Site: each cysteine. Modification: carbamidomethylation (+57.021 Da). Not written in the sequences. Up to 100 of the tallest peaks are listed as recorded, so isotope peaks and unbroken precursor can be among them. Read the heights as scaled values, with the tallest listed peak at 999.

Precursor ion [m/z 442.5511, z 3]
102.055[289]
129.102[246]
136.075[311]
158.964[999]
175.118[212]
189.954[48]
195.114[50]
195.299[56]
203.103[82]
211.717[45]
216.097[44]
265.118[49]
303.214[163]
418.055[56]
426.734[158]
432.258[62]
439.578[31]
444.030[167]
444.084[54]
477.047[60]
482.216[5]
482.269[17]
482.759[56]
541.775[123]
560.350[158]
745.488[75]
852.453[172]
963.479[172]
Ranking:
* NETEYEKEKR 99%
Mass error: +4.2 ppm; Matched intensity: 47%; Cleavages seen: 6 of 9; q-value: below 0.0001
Fragment ions:
102.055,imm. E
136.075,imm. Y
175.118,y1
216.097,a2
303.214,y2
426.734,y6(2+)
432.258,y3
541.775,y8(2+)
560.350,y4
852.453,y6
963.479,y7-H2O

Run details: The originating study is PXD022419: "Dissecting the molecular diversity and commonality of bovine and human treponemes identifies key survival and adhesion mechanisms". Conditions of this sample: material: cell pellet. For digestion, trypsin was used. Source instrument: Q Exactive.